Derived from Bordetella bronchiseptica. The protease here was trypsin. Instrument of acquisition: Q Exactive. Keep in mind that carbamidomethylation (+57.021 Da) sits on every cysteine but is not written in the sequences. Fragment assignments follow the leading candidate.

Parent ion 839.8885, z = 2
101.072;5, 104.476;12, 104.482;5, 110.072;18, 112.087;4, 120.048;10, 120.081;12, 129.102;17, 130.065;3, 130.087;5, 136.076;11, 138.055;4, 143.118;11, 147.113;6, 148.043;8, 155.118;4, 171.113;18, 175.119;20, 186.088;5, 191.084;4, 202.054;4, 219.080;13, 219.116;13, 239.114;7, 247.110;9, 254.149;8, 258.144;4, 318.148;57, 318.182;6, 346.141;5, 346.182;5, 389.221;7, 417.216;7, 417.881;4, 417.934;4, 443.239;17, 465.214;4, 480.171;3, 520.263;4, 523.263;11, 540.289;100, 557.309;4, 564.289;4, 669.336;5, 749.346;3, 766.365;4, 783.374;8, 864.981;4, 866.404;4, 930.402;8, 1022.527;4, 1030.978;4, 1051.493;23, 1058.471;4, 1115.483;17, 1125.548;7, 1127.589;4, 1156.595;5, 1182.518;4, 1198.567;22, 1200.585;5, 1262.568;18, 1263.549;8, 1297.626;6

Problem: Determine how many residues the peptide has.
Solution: Its length is 15 residues.

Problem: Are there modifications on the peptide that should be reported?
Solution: Yes. What should be reported: oxidation on M3 and oxidation on M8.

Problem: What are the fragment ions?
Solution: 101.072 (Q immonium) | 112.087 (R-NH3 immonium) | 120.081 (F immonium) | 143.118 (a2) | 171.113 (b2) | 175.119 (y1) | 186.088 (int GQ) | 191.084 (int AM(ox)-CO) | 219.080 (int AM(ox)) | 219.116 (int M(ox)V-CO) | 247.110 (int M(ox)V) | 254.149 (b3-CH4SO) | 318.148 (b3) | 346.182 (y3) | 389.221 (a4) | 417.216 (b4) | 443.239 (y4) | 465.214 (int AM(ox)VF) | 523.263 (y5-NH3) | 540.289 (y5) | 557.309 (b6-CH4SO) | 564.289 (b5) | 669.336 (y6) | 783.374 (y7) | 930.402 (y8) | 1051.493 (y10-CH4SO) | 1058.471 (y9) | 1115.483 (y10) | 1198.567 (y11-CH4SO) | 1262.568 (y11) | 1297.626 (y12-CH4SO)

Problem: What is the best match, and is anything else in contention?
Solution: VAM(ox)VFGQM(ox)NEPPGNR
Match confidence: 99%
Competing matches: -